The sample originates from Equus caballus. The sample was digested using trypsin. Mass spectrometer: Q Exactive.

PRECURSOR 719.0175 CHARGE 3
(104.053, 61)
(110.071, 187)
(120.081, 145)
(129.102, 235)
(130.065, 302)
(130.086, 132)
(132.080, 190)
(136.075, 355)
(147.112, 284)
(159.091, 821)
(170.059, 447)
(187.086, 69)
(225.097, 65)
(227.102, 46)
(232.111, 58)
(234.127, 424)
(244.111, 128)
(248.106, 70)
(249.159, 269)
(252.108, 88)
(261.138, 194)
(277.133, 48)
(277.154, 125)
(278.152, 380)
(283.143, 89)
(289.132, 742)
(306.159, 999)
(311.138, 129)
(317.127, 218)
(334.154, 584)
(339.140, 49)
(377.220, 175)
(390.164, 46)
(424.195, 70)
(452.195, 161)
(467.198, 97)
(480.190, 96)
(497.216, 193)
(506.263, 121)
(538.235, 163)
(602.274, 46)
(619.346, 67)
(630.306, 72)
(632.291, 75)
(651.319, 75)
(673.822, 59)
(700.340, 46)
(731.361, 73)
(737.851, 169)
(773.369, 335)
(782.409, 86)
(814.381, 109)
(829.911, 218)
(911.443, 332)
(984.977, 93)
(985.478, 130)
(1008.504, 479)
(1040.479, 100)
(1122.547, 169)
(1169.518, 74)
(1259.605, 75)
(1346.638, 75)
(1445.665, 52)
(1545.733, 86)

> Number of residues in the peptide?
Residues: 18.

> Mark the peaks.
mz,ion
147.112,y(1) +K
278.152,y(2) +M
377.220,y(3) +V
506.263,y(4) +E
619.346,y(5) +L
782.409,y(6) +Y
911.443,y(7) +E
1008.504,y(8) +P
1122.547,y(9) +N
1259.605,y(10) +H
630.306,y(10)^2
1346.638,y(11) +S
673.822,y(11)^2
737.851,y(13)^2 +GA
1545.733,y(14) +A
773.369,y(14)^2
829.911,y(15)^2 +I
984.977,y(17)^2 +FY
334.154,b(2) +WF
497.216,b(3) +Y
129.102,y(1)-H2O
130.086,y(1)-NH3
700.340,y(12)-H2O^2
306.159,a(2)
225.097,int SH
227.102,int PE
249.159,int YI-CO
252.108,int HN
277.154,int YI
283.143,int FY-CO
311.138,int FY
339.140,int SHN
390.164,int PEY
632.291,int PEYLE
731.361,int PEYLEV
104.053,M immonium
110.071,H immonium
120.081,F immonium
136.075,Y immonium
159.091,W immonium
985.478,y(17)^2+i

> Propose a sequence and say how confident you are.
1. WFYIAGASHNPEYLEVMK, probability 99%

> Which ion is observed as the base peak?
m/z 306.159 is due to a(2), that is, the first 2 residues (WF), charge 1+, minus CO.

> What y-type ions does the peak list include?
y1, y2, y3, y4, y5, y6, y7, y8, y9, y10, y11, y13, y14, y15 and y17.

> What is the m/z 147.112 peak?
The ion observed at m/z 147.112 is y(1). It represents the last residue (K), charge 1+.